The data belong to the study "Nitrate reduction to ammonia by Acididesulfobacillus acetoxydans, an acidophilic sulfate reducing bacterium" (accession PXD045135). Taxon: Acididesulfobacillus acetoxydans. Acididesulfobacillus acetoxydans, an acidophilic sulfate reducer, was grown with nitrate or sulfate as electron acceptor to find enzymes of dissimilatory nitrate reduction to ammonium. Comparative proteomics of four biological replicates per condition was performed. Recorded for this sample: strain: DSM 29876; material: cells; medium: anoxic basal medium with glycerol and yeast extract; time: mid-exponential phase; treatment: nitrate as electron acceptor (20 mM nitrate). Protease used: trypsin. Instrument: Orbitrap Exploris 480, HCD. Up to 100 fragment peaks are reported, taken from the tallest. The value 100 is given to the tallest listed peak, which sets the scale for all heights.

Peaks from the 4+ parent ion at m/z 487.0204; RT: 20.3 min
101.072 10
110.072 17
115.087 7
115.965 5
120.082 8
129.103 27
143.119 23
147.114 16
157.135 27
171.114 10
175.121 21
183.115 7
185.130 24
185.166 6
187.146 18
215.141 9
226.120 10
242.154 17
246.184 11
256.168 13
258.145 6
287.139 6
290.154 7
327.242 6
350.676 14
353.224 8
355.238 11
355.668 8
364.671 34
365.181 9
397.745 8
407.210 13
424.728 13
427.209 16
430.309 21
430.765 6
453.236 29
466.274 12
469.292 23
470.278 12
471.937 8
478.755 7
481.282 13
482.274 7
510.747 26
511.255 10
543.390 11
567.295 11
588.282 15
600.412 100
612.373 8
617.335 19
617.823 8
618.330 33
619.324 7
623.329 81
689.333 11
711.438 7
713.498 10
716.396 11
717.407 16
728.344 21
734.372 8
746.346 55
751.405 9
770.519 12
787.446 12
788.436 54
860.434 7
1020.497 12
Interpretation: IKEIQVTLDGPQPVHDR
Match confidence: confident
Mods: none
Chemical formula: C85H141N25O27
Monoisotopic mass: 1944.0429 Da
Protein: 4Fe4S-binding SPASM domain protein (DEACI_2036, A0A8S0WGU8)
Position in protein: 197-213
Taxon: Acididesulfobacillus acetoxydans
Measured neutral mass: 1944.052 Da
Order not shown by the fragments: I1-Q5, P13-V14
Annotated peaks:
imm. Q: 101.072
imm. H: 110.072
y1: 175.121
y2: 290.154
b3-18: 353.224
b7-18^2: 397.745
y7^2: 424.728
y3: 427.209
y8^2: 453.236
y9^2: 510.747
y10^2: 567.295
b5: 612.373
y11^2: 617.823
y5: 623.329
b6: 711.438
y6-17: 734.372
y6: 751.405
y9: 1020.497
Probably co-isolated: ALAVAELER, charge 2, m/z 486.28; its peaks: b2 185.130, b3 256.168, b4 355.238, y5 617.335, y6 716.396